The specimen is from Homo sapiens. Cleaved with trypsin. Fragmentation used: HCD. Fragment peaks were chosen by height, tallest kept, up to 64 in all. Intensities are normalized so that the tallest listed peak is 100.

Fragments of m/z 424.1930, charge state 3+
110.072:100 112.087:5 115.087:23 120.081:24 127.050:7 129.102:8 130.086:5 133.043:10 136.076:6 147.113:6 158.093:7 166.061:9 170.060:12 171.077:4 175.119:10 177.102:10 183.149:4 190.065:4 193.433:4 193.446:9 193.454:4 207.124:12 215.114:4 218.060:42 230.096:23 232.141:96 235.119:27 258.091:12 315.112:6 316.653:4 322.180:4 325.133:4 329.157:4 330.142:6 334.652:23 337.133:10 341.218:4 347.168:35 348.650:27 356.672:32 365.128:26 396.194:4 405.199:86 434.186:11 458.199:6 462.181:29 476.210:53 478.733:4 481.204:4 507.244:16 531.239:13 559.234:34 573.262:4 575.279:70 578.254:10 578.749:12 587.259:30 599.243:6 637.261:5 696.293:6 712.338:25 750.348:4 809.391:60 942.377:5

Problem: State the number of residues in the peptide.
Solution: Residue count: 11.

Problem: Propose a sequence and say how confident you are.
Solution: PC[Carbamidomethyl]GFPHVEN[Deamidated]GR 0.99

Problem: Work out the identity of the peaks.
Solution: y(1) (175.119), y(2) (232.141), y(3) (347.168), y(4) (476.210), y(5) (575.279), y(6) (712.338), y(6)(2+) (356.672), y(7) (809.391), y(7)(2+) (405.199), y(8)(2+) (478.733), y(9)(2+) (507.244), y(10)(2+) (587.259), b(2) (258.091), b(3) (315.112), b(4) (462.181), b(5) (559.234), b(6) (696.293), b(6)(2+) (348.650), y(1)-17 (158.093), y(2)-17 (215.114), y(3)-18 (329.157), y(3)-17 (330.142), y(4)-18 (458.199), y(7)-18(2+) (396.194), y(10)-18(2+) (578.254), y(10)-17(2+) (578.749), a(2) (230.096), a(4) (434.186), a(5) (531.239), internal-C[Carbamidomethyl]G-28 (190.065), internal-PH-28 (207.124), internal-C[Carbamidomethyl]G (218.060), internal-PH (235.119), internal-C[Carbamidomethyl]GF (365.128), internal-HVEN[Deamidated] (481.204), imm H (110.072), imm R-17 (112.087), imm F (120.081), imm C(cam) (133.043)

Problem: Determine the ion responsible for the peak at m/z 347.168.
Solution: m/z 347.168 is labelled y(3), which refers to the last 3 residues (NGR), charge 1+.